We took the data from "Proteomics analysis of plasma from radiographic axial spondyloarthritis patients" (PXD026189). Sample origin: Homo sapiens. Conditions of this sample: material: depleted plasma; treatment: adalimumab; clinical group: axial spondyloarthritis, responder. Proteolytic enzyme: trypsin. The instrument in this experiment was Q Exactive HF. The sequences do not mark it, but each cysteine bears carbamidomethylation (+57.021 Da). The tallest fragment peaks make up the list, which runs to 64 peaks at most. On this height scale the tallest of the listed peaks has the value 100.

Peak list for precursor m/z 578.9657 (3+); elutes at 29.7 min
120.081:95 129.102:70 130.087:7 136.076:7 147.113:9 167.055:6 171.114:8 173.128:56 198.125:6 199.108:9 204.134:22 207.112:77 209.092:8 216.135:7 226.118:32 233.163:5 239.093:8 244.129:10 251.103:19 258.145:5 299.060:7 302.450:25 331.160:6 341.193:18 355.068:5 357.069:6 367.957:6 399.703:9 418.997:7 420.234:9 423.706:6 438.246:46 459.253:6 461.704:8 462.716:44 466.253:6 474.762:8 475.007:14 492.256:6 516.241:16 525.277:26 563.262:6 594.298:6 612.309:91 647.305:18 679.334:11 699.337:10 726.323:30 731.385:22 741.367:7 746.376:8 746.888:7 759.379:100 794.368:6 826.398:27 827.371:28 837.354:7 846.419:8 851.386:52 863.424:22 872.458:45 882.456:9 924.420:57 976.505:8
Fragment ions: 147.113 y1, 204.134 y2, 341.193 y3, 438.246 y4, 525.277 y5, 612.309 y6, 759.379 y7, 872.458 y8, 746.376 y13^2+, 244.129 b2, 331.160 b3, 459.253 b4, 863.424 b7, 976.505 b8, 129.102 y1-H2O, 130.087 y1-NH3, 420.234 y4-H2O, 594.298 y6-H2O, 741.367 y7-H2O, 492.256 y9-NH3^2+, 226.118 b2-H2O, 423.706 b7-NH3^2+, 216.135 a2, 258.145 int(KE), 120.081 immonium F
Putative peptide: DKSKEFQLFSSPHGK, 99%
Molecular formula: C78H119N21O24
Mass error: +0.9 ppm
Share of listed intensity explained: 50%
Backbone bonds with an ion: 11 of 14
Organism: Homo sapiens
Measured neutral mass: 1733.875 Da
Probable second peptide in the scan: SFPTYCQQK, 2+, precursor 579.77. Ions: 563.262 y4, 726.323 y5, 827.371 y6, 924.420 y7